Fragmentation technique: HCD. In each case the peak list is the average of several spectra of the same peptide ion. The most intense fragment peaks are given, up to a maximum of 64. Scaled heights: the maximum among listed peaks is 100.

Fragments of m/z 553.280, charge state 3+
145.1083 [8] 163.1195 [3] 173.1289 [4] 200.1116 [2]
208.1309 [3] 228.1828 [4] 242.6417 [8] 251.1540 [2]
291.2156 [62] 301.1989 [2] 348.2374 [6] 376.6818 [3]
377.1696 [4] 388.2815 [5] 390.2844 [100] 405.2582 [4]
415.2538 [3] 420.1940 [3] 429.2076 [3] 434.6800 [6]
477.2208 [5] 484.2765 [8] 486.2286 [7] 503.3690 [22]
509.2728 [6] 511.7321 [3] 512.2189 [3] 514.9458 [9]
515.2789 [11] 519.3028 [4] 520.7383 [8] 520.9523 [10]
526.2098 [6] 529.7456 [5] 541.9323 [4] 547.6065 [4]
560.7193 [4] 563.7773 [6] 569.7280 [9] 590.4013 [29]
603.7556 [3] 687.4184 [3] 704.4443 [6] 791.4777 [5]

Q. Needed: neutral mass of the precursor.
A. Take the m/z, subtract 1.00728, multiply what remains by 3, and you get 1656.818 Da.

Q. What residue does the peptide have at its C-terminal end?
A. Lysine, written K.

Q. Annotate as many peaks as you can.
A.
291.2156	y1+
390.2844	y2+
503.3690	y3+
590.4013	y4+
704.4443	y5+
791.4777	y6+
415.2538	b2+
208.1309	b2++
687.4184	y5-NH3+
484.2765	b3-H3PO4+
242.6417	b3-H3PO4++
526.2098	b8-NH3++
569.7280	b9-NH3++
547.6065	prec-NH3+++
145.1083	cleaved tag

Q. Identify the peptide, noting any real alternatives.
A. [+144.1021]-RNS[+79.9663]NGNSNSIVK[+144.1021]
Estimated probability: 98%

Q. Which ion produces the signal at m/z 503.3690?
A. Peak at m/z 503.3690, assigned y3+: the last 3 residues (IVK), charge 1+.